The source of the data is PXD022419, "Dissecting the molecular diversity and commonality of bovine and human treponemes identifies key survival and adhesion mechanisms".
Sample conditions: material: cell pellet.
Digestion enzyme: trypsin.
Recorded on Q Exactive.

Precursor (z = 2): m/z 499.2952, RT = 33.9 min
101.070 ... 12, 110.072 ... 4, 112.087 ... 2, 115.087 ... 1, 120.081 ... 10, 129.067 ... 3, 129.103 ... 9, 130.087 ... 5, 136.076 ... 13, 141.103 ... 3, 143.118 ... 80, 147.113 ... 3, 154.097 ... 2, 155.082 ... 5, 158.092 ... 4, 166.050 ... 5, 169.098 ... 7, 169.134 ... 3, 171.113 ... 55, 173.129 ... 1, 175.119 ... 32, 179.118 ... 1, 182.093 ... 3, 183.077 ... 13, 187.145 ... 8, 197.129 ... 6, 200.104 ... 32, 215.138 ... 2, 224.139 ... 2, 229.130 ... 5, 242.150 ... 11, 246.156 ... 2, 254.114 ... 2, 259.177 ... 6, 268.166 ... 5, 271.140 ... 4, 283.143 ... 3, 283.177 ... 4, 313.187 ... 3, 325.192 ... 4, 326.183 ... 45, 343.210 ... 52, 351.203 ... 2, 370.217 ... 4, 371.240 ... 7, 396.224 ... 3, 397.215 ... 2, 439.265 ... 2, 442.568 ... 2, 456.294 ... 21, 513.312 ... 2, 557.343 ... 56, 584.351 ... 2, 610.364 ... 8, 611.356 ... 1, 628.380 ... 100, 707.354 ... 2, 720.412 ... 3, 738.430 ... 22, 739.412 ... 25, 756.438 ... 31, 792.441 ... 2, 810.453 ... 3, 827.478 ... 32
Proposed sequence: GLAQATLPAR
Conf.: 0.99
Modified residues: none
Bond coverage: 8 of 9
Observed mass: 996.576 Da
Stretches of unproven order: G1-L2
Peak identities: imm Q 101.070; imm R-NH3 112.087; int. PA-CO 141.103; a2 143.118; y1-NH3 158.092; int. PA 169.098; b2 171.113; y1 175.119; int. TL-CO 187.145; int. TL-H2O 197.129; int. AQ 200.104; int. TL 215.138; b3-H2O 224.139; y2-NH3 229.130; b3 242.150; y2 246.156; int. AQA 271.140; int. LAQ 313.187; y3-NH3 326.183; y3 343.210; y4-NH3 439.265; y4 456.294; y5 557.343; y6-H2O 610.364; y6-NH3 611.356; y6 628.380; y7-H2O 738.430; y7-NH3 739.412; y7 756.438; y8-NH3 810.453; y8 827.478